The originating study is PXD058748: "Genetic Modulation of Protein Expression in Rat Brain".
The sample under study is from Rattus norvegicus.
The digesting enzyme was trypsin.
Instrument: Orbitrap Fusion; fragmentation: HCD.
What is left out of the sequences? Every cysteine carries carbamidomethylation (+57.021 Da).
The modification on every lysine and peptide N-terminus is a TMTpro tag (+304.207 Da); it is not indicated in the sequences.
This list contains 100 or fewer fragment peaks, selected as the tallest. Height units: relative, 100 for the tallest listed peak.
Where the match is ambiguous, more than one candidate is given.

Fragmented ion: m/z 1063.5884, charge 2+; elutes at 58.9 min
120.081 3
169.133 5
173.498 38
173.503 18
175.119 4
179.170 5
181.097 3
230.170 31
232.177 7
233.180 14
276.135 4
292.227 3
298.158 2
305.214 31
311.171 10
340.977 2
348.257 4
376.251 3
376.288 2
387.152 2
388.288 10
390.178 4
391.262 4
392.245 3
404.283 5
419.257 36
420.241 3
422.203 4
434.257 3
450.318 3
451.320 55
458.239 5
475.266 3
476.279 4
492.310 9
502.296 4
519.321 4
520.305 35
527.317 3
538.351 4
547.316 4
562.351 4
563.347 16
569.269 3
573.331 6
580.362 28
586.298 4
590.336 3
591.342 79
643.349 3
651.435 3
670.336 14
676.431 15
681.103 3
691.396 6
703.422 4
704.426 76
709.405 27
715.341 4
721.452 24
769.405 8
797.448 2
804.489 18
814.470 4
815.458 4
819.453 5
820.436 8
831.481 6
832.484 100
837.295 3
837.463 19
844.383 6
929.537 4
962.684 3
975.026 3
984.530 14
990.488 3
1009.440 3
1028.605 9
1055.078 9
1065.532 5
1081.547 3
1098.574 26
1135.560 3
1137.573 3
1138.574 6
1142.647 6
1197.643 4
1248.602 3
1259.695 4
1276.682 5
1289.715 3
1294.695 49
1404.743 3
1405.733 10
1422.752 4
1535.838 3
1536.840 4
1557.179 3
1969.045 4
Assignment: NTALQPVNFQEEK (0.99)
PTMs: only the fixed ones; Chemical formula: C82[13C]14H154N20[15N]4O29; Intensity explained: 71%; Cleavages seen: 12 of 12; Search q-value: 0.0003; Measured neutral mass: 2125.162 Da; Order taken from the database: none
Matched peaks:
F immonium: 120.081
internal-FQ: 276.135
intact tag: 305.214
internal-PVN: 311.171
internal-QEE: 387.152
internal-NFQ: 390.178
a1: 391.262
b1: 419.257
y1: 451.320
internal-PVNF: 458.239
a2: 492.310
b2-H2O: 502.296
b2: 520.305
y2-H2O: 562.351
a3: 563.347
b3-H2O: 573.331
y2: 580.362
internal-PVNFQ: 586.298
b3: 591.342
a4: 676.431
y3-H2O: 691.396
b4: 704.426
y3: 709.405
internal-PVNFQE: 715.341
a5: 804.489
b5-H2O: 814.470
b5-NH3: 815.458
y4-H2O: 819.453
y4-NH3: 820.436
b5: 832.484
y4: 837.463
b6: 929.537
y5: 984.530
b7: 1028.605
prec-NH3++: 1055.078
y6-NH3: 1081.547
y6: 1098.574
b8: 1142.647
y7: 1197.643
y8-H2O: 1276.682
b9: 1289.715
y8: 1294.695
y9-H2O: 1404.743
y9-NH3: 1405.733
y9: 1422.752
y10: 1535.838
y10 13C: 1536.840